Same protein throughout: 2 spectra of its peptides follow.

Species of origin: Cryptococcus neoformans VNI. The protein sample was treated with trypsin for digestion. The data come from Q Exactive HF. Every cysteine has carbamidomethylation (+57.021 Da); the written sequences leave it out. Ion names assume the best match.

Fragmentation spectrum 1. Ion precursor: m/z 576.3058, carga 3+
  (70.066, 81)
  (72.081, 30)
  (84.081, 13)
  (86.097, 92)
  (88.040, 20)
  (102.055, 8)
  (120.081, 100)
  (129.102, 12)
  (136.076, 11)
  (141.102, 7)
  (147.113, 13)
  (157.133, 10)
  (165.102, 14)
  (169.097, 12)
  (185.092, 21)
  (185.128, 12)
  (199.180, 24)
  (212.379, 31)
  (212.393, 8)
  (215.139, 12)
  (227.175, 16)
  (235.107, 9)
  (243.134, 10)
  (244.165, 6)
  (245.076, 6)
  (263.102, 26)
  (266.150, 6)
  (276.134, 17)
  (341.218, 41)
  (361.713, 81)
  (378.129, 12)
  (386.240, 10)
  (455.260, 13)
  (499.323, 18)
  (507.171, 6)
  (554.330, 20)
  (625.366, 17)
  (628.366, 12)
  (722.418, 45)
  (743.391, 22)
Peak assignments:
Imm-P: 70.066
Imm-V: 72.081
Imm-K-NH3: 84.081
Imm-L/I: 86.097
Imm-D: 88.040
Imm-E: 102.055
Imm-F: 120.081
y1-H2O: 129.102
y1: 147.113
b2-NH3: 169.097
internal LL-CO: 199.180
internal LE-CO: 215.139
internal LL: 227.175
internal DF-CO: 235.107
internal LE: 243.134
y2: 244.165
internal ED: 245.076
internal DF: 263.102
y3: 341.218
y7²⁺: 361.713
internal DFD: 378.129
b4: 386.240
y4: 455.260
b5: 499.323
internal EDFD: 507.171
y5: 554.330
y6: 625.366
b6: 628.366
y7: 722.418
b7: 743.391
Candidate sequences:
#1 KGSLLEDFDPAVNPPK: 0.99

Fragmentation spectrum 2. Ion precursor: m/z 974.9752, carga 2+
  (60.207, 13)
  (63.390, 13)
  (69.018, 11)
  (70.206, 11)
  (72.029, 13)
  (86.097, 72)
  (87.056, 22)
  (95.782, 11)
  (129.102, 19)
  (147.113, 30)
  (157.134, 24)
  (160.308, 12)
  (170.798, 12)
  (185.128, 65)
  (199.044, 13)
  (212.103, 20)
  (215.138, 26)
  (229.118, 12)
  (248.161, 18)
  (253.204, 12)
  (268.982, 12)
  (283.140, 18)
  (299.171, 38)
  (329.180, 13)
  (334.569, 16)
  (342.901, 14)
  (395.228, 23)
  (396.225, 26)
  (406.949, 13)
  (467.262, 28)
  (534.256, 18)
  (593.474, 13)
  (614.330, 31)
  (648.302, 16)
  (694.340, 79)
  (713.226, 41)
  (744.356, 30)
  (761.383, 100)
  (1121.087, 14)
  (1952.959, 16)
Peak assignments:
Imm-L/I: 86.097
Imm-N: 87.056
y1-H2O: 129.102
y1: 147.113
a2: 157.134
b2: 185.128
internal NP: 212.103
internal DL: 229.118
y2: 248.161
internal ANP: 283.140
b3: 299.171
y3: 395.228
b4: 396.225
b5: 467.262
b6: 614.330
y6: 694.340
Candidate sequences:
#1 IANPAFFEDLHPSDFTK: 0.99

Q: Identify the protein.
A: Calnexin (CNE1, J9VLH0).

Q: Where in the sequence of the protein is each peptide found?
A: KGSLLEDFDPAVNPPK (227-242), IANPAFFEDLHPSDFTK (370-386).

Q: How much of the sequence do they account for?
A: 33 out of 551 residues (6%).